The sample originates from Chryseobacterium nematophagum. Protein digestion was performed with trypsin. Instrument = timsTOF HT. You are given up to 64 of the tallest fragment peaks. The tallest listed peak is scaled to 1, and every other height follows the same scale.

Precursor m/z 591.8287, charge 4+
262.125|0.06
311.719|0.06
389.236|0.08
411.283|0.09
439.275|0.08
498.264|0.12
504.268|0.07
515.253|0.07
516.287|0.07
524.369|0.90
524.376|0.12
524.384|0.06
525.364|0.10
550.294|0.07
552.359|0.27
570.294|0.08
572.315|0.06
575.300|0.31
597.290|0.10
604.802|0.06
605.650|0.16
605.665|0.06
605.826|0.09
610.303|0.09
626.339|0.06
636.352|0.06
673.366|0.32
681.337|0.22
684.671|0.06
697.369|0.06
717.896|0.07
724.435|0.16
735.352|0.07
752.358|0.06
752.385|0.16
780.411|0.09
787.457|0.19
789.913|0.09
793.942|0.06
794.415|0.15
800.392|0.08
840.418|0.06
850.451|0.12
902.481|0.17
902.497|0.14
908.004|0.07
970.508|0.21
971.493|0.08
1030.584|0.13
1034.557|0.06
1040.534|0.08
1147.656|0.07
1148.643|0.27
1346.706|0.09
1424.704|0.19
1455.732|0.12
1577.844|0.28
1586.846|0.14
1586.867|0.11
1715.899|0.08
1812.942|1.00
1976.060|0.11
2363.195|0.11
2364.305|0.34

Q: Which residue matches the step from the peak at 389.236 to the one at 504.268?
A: gap=115.032; residue=aspartate (D); residue mass=115.027

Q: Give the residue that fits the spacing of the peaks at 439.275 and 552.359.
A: Observed difference: 113.084. Matching residue: leucine or isoleucine (L/I). Residue mass: 113.084.

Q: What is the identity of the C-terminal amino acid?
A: The residue is lysine (K).

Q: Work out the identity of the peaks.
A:
ion	m/z
y3+ +LEK	389.24
y4+ +D	504.27
y5+ +A	575.30
y7+ +LV	787.46
y8+ +D	902.48
y9+ +K	1030.58
y11++ +EW	673.37
y13+ +LQ	1586.85
y14+ +E	1715.90
y15+ +P	1812.94
y18++ +PGI	1040.53
b4+	439.28
b5+ +I	552.36
b10+	1148.64
b13+ +WKD	1577.84
b17+	1976.06
y12-H2O+	1455.73
b13-H2O++	780.41
a4+	411.28
a5+	524.37
prec+	2364.31
int PELQE	597.29

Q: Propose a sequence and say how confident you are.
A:
* RKPGIPELQEWKDLVADLEK - 0.99
Probable co-eluting peptide: LVDMLIHAASL/2 at m/z 591.83, with y5+ 498.26, b5+ 572.32, y7+ 724.44, y9+ 970.51